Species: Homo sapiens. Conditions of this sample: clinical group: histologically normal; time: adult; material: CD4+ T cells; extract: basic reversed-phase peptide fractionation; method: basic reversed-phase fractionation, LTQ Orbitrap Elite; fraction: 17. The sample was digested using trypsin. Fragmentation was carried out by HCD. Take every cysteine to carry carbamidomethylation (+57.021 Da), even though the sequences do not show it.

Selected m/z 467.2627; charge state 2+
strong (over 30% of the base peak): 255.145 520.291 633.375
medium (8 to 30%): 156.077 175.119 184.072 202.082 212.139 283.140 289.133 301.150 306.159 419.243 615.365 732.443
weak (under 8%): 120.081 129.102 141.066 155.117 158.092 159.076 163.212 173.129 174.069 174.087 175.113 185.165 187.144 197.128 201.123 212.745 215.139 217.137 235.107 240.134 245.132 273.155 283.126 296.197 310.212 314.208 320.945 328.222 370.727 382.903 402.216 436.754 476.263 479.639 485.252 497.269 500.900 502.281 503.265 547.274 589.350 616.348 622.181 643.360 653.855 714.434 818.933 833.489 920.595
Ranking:
  [Carbamyl]-GTVLTLMR	near certain
Modified residues: carbamylation on the N-terminus; Formula: C39H72N12O12S; Precursor mass error: -0.5 ppm; Explained intensity: 76%; Protein match: Mitochondrial carnitine/acylcarnitine carrier protein (SLC25A20, O43772); Taxon: Homo sapiens
Peak identities:
633.375 → y5
520.291 → y4
283.140 → b3-H2O
732.443 → y6
175.119 → y1
202.082 → b2
184.072 → b2-H2O
419.243 → y3
615.365 → y5-H2O
301.150 → b3
289.133 → y2-NH3
306.159 → y2
173.129 → int(TV-CO)
402.216 → y3-NH3
310.212 → int(LTL-H2O)
714.434 → y6-H2O
215.139 → int(LT)
158.092 → y1-NH3
174.087 → a2
616.348 → y5-NH3
503.265 → y4-NH3
502.281 → y4-H2O
187.144 → int(LT-CO)
217.137 → int(LM-CO)
197.128 → int(LT-H2O)
273.155 → a3
314.208 → int(TVL)
833.489 → y7
245.132 → int(LM)
328.222 → int(LTL)
201.123 → int(TV)
296.197 → int(TVL-H2O)
497.269 → b5-H2O